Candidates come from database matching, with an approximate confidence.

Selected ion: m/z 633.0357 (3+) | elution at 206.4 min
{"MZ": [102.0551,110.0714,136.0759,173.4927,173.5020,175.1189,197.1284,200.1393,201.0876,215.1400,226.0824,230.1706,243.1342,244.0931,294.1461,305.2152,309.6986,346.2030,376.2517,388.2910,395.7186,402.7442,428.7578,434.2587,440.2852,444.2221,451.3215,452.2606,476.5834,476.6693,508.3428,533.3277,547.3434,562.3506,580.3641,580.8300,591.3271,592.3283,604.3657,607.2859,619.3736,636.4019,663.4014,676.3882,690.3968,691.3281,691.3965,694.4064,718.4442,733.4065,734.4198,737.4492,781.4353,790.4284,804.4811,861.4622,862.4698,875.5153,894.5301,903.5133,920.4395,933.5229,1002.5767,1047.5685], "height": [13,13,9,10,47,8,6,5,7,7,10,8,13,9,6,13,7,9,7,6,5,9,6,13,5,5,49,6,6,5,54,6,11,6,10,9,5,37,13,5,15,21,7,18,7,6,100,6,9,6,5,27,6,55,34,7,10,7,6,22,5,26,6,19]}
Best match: (tmtpro)-ASEVLENLTQGK(tmtpro)
Probability correct: 99%
PTMs: a TMTpro tag on the N-terminus and a TMTpro tag on K12
Molecular formula: C70[13C]14H143N17[15N]4O27
Monoisotopic mass: 1896.0813 Da
Precursor error: +2.1 ppm
Explained intensity: 51%
Bonds covered: 10 of 11
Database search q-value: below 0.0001
Species: Mus musculus
Precursor neutral mass: 1896.085 Da
Peak annotations: 102.0551 -> imm. E | 197.1284 -> internal LT-H2O | 215.1400 -> internal LT | 226.0824 -> internal EN-H2O | 243.1342 -> internal LE | 244.0931 -> internal EN | 305.2152 -> cleaved tag | 376.2517 -> b1 | 451.3215 -> y1 | 508.3428 -> y2 | 592.3283 -> b3 | 619.3736 -> y3-NH3 | 636.4019 -> y3 | 663.4014 -> a4 | 691.3965 -> b4 | 737.4492 -> y4 | 804.4811 -> b5 | 933.5229 -> b6 | 1047.5685 -> b7

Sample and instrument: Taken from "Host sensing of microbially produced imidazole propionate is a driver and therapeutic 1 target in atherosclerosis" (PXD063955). Taxon: Mus musculus. The study tests whether the microbial metabolite imidazole propionate (ImP) drives atherosclerosis through the imidazoline-1 receptor in myeloid cells. Mouse bone marrow-derived macrophages and embryonic fibroblasts were treated in vitro with or without ImP (10 µM), with or without the receptor antagonist AGN192403, for 3 h, then analysed by proteomics and phosphoproteomics. The sample was digested using trypsin. Instrument: Orbitrap Fusion; fragmentation: HCD.